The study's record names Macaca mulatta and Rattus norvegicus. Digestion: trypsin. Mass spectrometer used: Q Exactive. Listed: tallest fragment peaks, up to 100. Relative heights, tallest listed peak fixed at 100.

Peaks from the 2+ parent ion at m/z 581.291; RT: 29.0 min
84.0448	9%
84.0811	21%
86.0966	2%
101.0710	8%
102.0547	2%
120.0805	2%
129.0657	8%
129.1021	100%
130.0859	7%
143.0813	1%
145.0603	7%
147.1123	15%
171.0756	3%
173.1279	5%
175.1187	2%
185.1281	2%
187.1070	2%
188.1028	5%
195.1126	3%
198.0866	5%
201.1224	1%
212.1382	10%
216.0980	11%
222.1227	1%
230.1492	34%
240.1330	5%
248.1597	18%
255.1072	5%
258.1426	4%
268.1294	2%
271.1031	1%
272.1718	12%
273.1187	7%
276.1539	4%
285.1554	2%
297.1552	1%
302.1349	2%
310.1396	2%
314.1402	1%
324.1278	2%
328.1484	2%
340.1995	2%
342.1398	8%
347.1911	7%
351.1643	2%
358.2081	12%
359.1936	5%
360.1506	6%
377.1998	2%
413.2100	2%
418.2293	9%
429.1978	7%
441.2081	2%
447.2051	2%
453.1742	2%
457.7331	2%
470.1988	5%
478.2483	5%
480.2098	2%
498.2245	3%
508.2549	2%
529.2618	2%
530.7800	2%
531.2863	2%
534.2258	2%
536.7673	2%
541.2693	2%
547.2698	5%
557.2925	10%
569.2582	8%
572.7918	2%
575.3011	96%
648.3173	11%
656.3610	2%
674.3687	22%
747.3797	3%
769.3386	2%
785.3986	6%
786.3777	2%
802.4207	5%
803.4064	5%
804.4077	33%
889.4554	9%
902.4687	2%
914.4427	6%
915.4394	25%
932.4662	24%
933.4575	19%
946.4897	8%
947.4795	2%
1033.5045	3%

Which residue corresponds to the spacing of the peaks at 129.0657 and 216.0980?
The observed gap, 87.0323, agrees with the residue mass of serine (S), 87.0320.

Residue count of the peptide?
Residues: 12.

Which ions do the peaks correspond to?
147.1123 is y1 +K, 248.1597 is y2 +T, 377.1998 is y3 +E, 478.2483 is y4 +T, 575.3011 is y5 +P, 674.3687 is y6 +V, 802.4207 is y7 +Q, 889.4554 is y8 +S, 946.4897 is y9 +G, 1033.5045 is y10 +S, 129.0657 is b2 +AG, 216.0980 is b3 +S, 273.1187 is b4 +G, 360.1506 is b5 +S, 129.1021 is y1-H2O, 130.0859 is y1-NH3, 230.1492 is y2-H2O, 359.1936 is y3-H2O, 557.2925 is y5-H2O, 656.3610 is y6-H2O, 785.3986 is y7-NH3, 508.2549 is y10-H2O 2+, 536.7673 is y11-H2O 2+, 198.0866 is b3-H2O, 255.1072 is b4-H2O, 342.1398 is b5-H2O, 470.1988 is b6-H2O, 569.2582 is b7-H2O, 101.0710 is a2, 188.1028 is a3, 145.0603 is internal GS, 310.1396 is internal PTE-H2O, 328.1484 is internal PTE, 429.1978 is internal PTET, 84.0448 is imm E-H2O, 84.0811 is imm K-NH3, 102.0547 is imm E

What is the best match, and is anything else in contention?
AGSGSQVPTETK (confidence 99%)
Probable co-eluting peptide: TKQGVTEAAEK, charge 2, m/z 581.31; its peaks: 276.1539 is y2, 347.1911 is y3, 358.2081 is b3, 418.2293 is y4, 547.2698 is y5, 648.3173 is y6, 804.4077 is y8, 932.4662 is y9